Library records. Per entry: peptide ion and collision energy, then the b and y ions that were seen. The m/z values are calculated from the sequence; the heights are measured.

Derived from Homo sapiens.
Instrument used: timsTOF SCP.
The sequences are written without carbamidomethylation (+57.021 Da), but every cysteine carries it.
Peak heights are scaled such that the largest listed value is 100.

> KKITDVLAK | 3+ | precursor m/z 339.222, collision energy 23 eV
218.150(83) = y2
257.197(67) = b2
331.234(74) = y3
430.302(100) = y4
471.329(96) = b4
545.329(45) = y5
586.356(55) = b5
646.377(67) = y6
685.424(64) = b6
759.461(49) = y7
798.508(25) = b7

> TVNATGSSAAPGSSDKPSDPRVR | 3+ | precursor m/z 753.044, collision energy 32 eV
315.166(90) = b3
386.203(87) = b4
477.778(97) = y8++
487.251(70) = b5
527.341(40) = y4
544.273(100) = b6
718.337(84) = b8
885.940(90) = y18++
936.464(64) = y19++
971.982(59) = y20++
992.472(90) = b21++
1029.004(53) = y21++

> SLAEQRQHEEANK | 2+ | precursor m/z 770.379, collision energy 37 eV
261.156(95) = y2
332.193(86) = y3
401.203(98) = b4
461.235(100) = y4
529.262(45) = b5
590.278(50) = y5
727.337(67) = y6
813.421(82) = b7
950.480(61) = b8
1079.523(57) = b9
1279.603(17) = b11

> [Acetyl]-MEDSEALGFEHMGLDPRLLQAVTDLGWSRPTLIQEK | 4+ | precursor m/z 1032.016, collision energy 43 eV
418.128(62) = b3
517.298(50) = y4
629.351(100) = y10++
634.202(35) = b5
705.240(43) = b6
875.345(30) = b8

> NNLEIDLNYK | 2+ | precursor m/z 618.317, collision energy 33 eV
229.093(44) = b2
310.176(72) = y2
342.177(66) = b3
537.303(72) = y4
652.330(100) = y5
699.331(84) = b6
765.414(97) = y6
894.457(44) = y7
1007.541(75) = y8

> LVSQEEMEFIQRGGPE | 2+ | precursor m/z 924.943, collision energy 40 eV
245.113(67) = y2
300.192(31) = b3
359.156(47) = y4
428.250(78) = b4
515.257(75) = y5
557.293(58) = b5
643.316(100) = y6
686.336(58) = b6
756.400(48) = y7
817.376(52) = b7
903.468(83) = y8
946.419(45) = b8
1032.511(72) = y9
1093.487(34) = b9
1163.551(56) = y10
1206.571(31) = b10
1292.594(43) = y11

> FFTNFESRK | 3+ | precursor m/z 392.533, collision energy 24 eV
295.144(53) = b2
303.214(69) = y2
390.246(94) = y3
390.704(60) = y6++
441.227(69) = y7++
514.762(82) = y8++
515.243(35) = b8++
519.289(100) = y4
666.357(23) = y5
780.400(47) = y6
881.448(46) = y7

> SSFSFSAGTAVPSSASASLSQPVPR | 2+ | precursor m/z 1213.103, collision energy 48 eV
468.293(100) = y4
596.352(80) = y5
771.331(56) = b8
1042.484(60) = b11
1383.723(72) = y14

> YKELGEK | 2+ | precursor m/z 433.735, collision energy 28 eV
276.155(66) = y2
292.166(31) = b2
421.208(25) = b3
446.261(65) = y4
575.304(100) = y5
591.314(19) = b5
703.398(67) = y6
720.356(22) = b6

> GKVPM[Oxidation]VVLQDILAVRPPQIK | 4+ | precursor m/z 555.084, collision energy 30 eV
382.245(43) = b4
419.269(100) = y7++
511.329(64) = y9++
529.280(47) = b5
542.297(49) = b10++
582.361(76) = y5
625.385(76) = y11++
689.414(65) = y12++
727.417(23) = b7
738.462(76) = y6
745.956(87) = y13++
908.568(44) = y8
1021.652(48) = y9